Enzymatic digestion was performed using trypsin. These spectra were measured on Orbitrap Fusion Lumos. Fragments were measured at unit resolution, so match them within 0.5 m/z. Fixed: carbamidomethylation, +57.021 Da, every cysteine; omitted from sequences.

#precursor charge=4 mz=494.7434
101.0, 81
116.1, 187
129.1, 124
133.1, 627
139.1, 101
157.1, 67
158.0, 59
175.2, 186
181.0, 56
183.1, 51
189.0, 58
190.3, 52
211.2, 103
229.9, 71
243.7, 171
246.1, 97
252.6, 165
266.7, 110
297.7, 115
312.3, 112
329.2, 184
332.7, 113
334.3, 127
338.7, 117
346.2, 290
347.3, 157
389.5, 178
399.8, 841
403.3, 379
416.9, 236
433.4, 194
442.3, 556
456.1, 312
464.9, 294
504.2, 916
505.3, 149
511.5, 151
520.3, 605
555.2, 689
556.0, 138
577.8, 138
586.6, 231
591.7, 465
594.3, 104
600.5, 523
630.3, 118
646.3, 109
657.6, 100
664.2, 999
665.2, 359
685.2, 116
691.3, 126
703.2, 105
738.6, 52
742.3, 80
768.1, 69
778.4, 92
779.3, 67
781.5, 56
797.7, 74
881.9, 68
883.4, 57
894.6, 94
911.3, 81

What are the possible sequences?
KDNRGNLLQCICTGNGR (prob. 0.99)

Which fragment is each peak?
a1+ at 101.0 | y1-H2O+ at 157.1 | y1+ at 175.2 | y5++ at 252.6 | y3-NH3+ at 329.2 | y6++ at 332.7 | y3+ at 346.2 | b7++ at 399.8 | y4+ at 403.3 | b8++ at 456.1 | y5+ at 504.2 | y5+ isotope at 505.3 | b9++ at 520.3 | b10++ at 600.5 | y6+ at 664.2 | y6+ isotope at 665.2 | b6+ at 685.2 | y12++ at 703.2 | b13-H2O++ at 778.4 | b7-NH3+ at 781.5 | b8+ at 911.3

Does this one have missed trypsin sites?
2 left uncut: after K1 and R4.

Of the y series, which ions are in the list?
y1, y3, y4, y5, y6 and y12.

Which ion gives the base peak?
m/z 664.2 corresponds to y6+, i.e. the last 6 residues (CTGNGR), charge 1+.